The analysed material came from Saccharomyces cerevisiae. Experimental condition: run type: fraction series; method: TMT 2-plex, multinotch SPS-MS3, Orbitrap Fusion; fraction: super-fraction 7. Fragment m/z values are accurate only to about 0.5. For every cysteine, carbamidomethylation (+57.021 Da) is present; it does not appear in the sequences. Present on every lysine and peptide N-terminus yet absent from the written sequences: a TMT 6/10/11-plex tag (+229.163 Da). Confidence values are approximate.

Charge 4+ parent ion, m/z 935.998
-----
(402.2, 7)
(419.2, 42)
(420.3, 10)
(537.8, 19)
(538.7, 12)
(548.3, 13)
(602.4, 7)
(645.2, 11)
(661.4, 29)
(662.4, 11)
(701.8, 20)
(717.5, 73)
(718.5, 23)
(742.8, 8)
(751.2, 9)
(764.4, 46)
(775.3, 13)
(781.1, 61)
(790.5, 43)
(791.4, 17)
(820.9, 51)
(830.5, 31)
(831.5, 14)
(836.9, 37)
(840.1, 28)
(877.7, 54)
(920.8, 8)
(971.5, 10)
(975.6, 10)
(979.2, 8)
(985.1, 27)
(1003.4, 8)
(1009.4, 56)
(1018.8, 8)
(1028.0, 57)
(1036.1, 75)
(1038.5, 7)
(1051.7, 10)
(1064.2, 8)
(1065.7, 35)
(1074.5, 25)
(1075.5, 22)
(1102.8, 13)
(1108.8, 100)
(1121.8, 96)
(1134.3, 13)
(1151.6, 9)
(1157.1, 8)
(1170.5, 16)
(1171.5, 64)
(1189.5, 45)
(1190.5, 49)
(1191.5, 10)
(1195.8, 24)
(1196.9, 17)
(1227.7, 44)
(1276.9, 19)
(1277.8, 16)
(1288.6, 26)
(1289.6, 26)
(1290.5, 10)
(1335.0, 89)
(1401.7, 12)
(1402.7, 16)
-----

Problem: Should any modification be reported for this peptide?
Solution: Nope.

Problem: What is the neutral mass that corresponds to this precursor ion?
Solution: It comes to 3739.963 Da, via (m/z − 1.00728) × 4.

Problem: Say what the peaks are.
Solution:
419.2 → y3 +PFR
548.3 → y4 +E
661.4 → y5 +I
790.5 → y6 +E
1074.5 → y8 +HF
537.8 → y8++
1189.5 → y9 +D
1288.6 → y10 +V
1401.7 → y11 +L
751.2 → y12++ +V
836.9 → y14++ +GN
1051.7 → y18++
971.5 → y23+++
602.4 → b3 +LCV
717.5 → b4 +D
830.5 → b5 +L
1064.2 → b15++
1276.9 → b19++
1402.7 → b21++ +DH
402.2 → y3-NH3
1151.6 → b8-H2O
420.3 → y3 isotope
662.4 → y5 isotope
718.5 → b4 isotope
791.4 → y6 isotope
831.5 → b5 isotope
1075.5 → y8 isotope
1289.6 → y10 isotope

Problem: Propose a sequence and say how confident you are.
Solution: LCVDLPNQKILDSDGNVLVDHFEIEPFR [0.99]

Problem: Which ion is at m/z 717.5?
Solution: The peak at m/z 717.5 is the ion b4, which here means the first 4 residues (LCVD), charge 1+.